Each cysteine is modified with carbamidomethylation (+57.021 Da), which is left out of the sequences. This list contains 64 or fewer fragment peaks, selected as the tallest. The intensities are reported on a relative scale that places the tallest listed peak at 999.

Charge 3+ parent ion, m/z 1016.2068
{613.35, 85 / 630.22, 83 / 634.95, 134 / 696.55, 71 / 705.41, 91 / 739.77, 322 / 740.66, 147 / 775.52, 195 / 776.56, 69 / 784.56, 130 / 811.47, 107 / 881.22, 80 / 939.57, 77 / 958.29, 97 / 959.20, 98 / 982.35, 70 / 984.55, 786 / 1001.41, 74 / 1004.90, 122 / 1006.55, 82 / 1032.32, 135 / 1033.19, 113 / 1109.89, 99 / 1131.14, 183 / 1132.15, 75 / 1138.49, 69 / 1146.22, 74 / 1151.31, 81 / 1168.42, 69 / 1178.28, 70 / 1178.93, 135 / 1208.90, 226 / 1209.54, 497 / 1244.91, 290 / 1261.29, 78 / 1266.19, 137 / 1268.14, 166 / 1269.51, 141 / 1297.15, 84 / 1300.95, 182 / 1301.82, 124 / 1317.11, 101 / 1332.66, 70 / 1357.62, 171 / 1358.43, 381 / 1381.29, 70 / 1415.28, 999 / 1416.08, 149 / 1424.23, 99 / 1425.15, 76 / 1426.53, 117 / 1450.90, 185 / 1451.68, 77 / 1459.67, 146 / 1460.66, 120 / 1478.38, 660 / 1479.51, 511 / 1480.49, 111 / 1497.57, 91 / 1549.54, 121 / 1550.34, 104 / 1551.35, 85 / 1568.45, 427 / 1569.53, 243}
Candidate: KASQTNPTGGILEEAAPIHVS[Formyl]NIMLIDAK
How sure: 85%
Other candidates: -
Modified residues: formylation on S21
Chemical formula: C132H220N36O44S
Theoretical neutral mass: 3045.5805 Da
Precursor mass error: +5.9 ppm
Intensity explained: 59%
Backbone bonds with an ion: 17 of 28
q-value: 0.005
Protein match: Large ribosomal subunit protein uL24 (rplX, A0A2T5IP82)
Protein positions: 46-74
Organism: Trichococcus patagoniensis
Fragment assignments: b27^2 = 1415.28 | y13 = 1478.38 | y13 13C = 1479.51 | y23^2 = 1209.54 | b16 = 1568.45 | y13^2 = 739.77 | b24^2 = 1244.91 | b16 13C = 1569.53 | y14^2 or b16-H2O^2 = 775.52 | y10 = 1131.14 | b25^2 = 1300.95 | b26^2 = 1357.62 | y28^2 = 1459.67 | y24^2 = 1266.19 | y9 = 1032.32 | b23^2 = 1178.93 | b16^2 = 784.56 | y14 = 1549.54 | b14 = 1426.53 | y9 13C = 1033.19 | y14 13C = 1550.34 | y21^2 = 1109.89 | y27^2 = 1424.23 | b19^2 = 958.29 | b15 = 1497.57 | b12-NH3 or y22-H2O^2 = 1151.31 | y17^2 = 939.57 | y10 13C = 1132.15 | y12 = 1381.29 | b12 = 1168.42

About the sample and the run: The origin of the sample is Trichococcus patagoniensis. Conditions of this sample: strain: DSM 18806T; material: cells; treatment: growth at 0 °C; extract: French press lysate, in-gel tryptic digest; fraction: gel slice d. Digestion protease: trypsin. The mass spectrometer used was LTQ Orbitrap, with CID as the fragmentation method. MS2 resolution: low (0.5 m/z tolerance).